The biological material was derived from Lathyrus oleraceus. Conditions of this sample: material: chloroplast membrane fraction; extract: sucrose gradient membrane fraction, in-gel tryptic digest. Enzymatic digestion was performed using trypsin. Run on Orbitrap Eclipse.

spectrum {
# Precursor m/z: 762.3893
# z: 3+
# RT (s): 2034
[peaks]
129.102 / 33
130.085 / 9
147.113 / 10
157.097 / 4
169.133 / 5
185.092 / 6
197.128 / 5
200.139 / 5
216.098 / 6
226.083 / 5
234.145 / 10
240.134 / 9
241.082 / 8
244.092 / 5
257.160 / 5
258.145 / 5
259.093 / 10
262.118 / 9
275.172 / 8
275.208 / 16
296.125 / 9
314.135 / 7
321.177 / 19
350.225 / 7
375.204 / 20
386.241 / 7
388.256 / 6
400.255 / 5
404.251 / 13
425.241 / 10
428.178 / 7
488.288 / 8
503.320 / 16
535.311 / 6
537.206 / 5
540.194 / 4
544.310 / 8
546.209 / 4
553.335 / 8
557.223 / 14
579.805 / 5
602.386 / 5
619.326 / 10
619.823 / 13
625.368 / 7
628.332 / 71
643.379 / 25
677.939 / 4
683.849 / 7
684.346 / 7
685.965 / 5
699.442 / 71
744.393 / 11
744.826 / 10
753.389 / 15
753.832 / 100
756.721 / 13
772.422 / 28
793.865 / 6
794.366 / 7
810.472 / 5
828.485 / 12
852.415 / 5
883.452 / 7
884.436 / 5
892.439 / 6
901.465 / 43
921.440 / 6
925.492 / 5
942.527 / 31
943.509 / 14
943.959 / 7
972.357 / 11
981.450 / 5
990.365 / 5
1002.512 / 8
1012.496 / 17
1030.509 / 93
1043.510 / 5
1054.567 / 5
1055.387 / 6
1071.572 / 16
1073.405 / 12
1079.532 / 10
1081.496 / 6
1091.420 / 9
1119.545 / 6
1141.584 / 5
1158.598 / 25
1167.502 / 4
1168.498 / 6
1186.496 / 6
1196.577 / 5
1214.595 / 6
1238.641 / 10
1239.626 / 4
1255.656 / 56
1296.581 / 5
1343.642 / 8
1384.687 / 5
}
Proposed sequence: KASLGSVEEEPSENEPVVEKK
Match probability: 0.99
Mods: none; Elemental formula: C97H161N25O38; Share of listed intensity explained: 69%; Protein: Fructokinase-like 2 (KIW84_023860, A0A9D4YIK8); Location: 49-69; Measured neutral mass: 2284.146 Da
Assignments: 129.10: y1-H2O, 130.09: y1-NH3, 147.11: y1, 157.10: int(PS-CO), 169.13: int(PV-CO), 185.09: int(PS), 197.13: int(PV), 200.14: b2, 216.10: int(EN-CO), 226.08: int(EN-H2O), 240.13: int(EK-H2O), 241.08: int(EE-H2O), 244.09: int(EN), 258.15: int(EK), 259.09: int(EE), 275.21: y2, 296.13: int(EPS-H2O), 314.14: int(EPS), 350.23: y6(2+), 386.24: y3-H2O, 400.26: b4, 404.25: y3, 425.24: int(EPVV), 428.18: int(PSEN), 503.32: y4, 544.31: b6, 553.34: int(PVVEK), 557.22: int(PSENE), 579.81: y10(2+), 602.39: y5, 619.33: y11-H2O(2+), 619.82: y11-NH3(2+), 625.37: b7-H2O, 628.33: y11(2+), 643.38: b7, 683.85: y12-H2O(2+), 684.35: y12-NH3(2+), 699.44: y6, 756.72: p-NH3(3+), 772.42: b8, 793.87: b15(2+), 794.37: b15(2+) iso1, 810.47: y7-H2O, 828.49: y7, 883.45: b9-H2O, 884.44: b9-NH3, 901.47: b9, 942.53: y8, 1002.51: a10, 1012.50: b10-H2O, 1030.51: b10, 1043.51: y19(2+), 1071.57: y9, 1141.58: y10-NH3, 1158.60: y10, 1196.58: b12-H2O, 1214.60: b12, 1238.64: y11-NH3, 1255.66: y11, 1343.64: b13, 1384.69: y12